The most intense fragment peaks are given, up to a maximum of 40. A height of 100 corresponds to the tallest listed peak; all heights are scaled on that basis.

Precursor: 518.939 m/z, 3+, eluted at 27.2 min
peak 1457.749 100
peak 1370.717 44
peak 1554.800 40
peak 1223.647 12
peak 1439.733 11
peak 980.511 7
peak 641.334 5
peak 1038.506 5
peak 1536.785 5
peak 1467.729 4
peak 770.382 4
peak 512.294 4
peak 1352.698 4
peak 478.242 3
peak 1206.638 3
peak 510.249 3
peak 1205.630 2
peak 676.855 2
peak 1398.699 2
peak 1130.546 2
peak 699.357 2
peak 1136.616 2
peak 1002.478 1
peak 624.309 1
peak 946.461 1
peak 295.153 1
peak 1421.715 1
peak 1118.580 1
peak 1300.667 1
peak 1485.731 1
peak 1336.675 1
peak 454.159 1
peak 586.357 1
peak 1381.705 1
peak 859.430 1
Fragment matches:
  512.294 y4
  641.334 y5 +E
  770.382 y6 +E
  980.511 y8 +PL
  1136.616 y9 +R
  1223.647 y10 +S
  1370.717 y11 +F
  1457.749 y12 +S
  1130.546 b10
  295.153 y2-NH3
  624.309 y5-NH3
  1205.630 y10-H2O
  1352.698 y11-H2O
  676.855 y11-H2O++
  1439.733 y12-H2O
  1554.800 prec
  478.242 int. SFSR
  1206.638 y10-H2O isotope
Likeliest peptide: PSFSRPLEESLHR [near certain]
Monoisotopic mass: 1553.7950 Da
Intensity explained: 88%
Cleavages seen: 9 of 12
Source protein: ATP-dependent clp protease ATP-binding subunit ClpA (clpA, A0A0H3C9D6)
Residues: 2-14
Protein's organism: Caulobacter vibrioides
Residues the ladder does not order: P6-L7, L11-R13

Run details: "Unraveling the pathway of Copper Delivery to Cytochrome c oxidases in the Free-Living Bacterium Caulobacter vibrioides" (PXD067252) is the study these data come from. The sample was prepared from Caulobacter vibrioides NA1000. Sample conditions: strain: NA1000; material: whole cells. Proteolysis: trypsin. Data acquired on timsTOF Pro.